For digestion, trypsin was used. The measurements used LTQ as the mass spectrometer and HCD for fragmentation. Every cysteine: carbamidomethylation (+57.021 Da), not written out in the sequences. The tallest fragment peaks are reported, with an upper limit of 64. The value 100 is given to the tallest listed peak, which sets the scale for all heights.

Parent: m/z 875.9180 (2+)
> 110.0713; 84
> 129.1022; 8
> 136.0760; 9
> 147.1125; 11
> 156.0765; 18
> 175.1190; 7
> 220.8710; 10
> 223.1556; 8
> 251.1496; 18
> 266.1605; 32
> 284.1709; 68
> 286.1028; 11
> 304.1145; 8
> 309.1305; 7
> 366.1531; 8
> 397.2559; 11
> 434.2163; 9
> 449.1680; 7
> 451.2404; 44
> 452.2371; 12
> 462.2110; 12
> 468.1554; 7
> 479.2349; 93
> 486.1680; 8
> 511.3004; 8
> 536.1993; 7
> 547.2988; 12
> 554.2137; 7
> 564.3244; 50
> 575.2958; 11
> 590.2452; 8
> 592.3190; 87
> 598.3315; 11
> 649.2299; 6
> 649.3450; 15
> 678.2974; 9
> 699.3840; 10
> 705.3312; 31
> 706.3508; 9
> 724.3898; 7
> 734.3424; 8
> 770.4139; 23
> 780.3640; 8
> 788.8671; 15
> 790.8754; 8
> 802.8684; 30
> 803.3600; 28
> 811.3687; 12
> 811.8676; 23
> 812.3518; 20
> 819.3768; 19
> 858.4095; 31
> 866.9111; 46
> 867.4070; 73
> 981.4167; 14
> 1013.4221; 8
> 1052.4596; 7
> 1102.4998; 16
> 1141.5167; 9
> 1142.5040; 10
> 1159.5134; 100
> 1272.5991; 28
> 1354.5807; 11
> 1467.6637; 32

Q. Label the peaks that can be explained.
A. 147.1125 (y1), 284.1709 (y2), 397.2559 (y3), 511.3004 (y4), 598.3315 (y5), 699.3840 (y6), 770.4139 (y7), 1102.4998 (y10), 1159.5134 (y11), 1272.5991 (y12), 705.3312 (y13^2+), 790.8754 (y15^2+), 819.3768 (y16^2+), 479.2349 (b5), 592.3190 (b6), 649.3450 (b7), 706.3508 (b8), 981.4167 (b10), 1052.4596 (b11), 1354.5807 (b14), 1467.6637 (b15), 734.3424 (b15^2+), 802.8684 (b16^2+), 129.1022 (y1-H2O), 266.1605 (y2-H2O), 434.2163 (y8-H2O^2+), 1141.5167 (y11-H2O), 1142.5040 (y11-NH3), 462.2110 (b5-NH3), 575.2958 (b6-NH3), 451.2404 (a5), 564.3244 (a6), 866.9111 (precursor-H2O^2+), 867.4070 (precursor-NH3^2+), 223.1556 (int. HI-CO), 251.1496 (int. HI), 309.1305 (int. GNH), 366.1531 (int. GGNH), 110.0713 (Imm-H)

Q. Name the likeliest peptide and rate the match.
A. {"IGGNHIGGCDATSNLHK": "99%"}

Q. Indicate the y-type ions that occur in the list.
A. y1, y2, y3, y4, y5, y6, y7, y10, y11, y12, y13, y15 and y16.

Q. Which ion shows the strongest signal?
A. The ion y11 accounts for m/z 1159.5134: the last 11 residues (GGCDATSNLHK), charge 1+.

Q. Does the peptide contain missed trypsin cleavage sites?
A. None were missed.

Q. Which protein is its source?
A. Glutaredoxin-C2 (GRXC2, Q9FNE2), residues 72 to 88.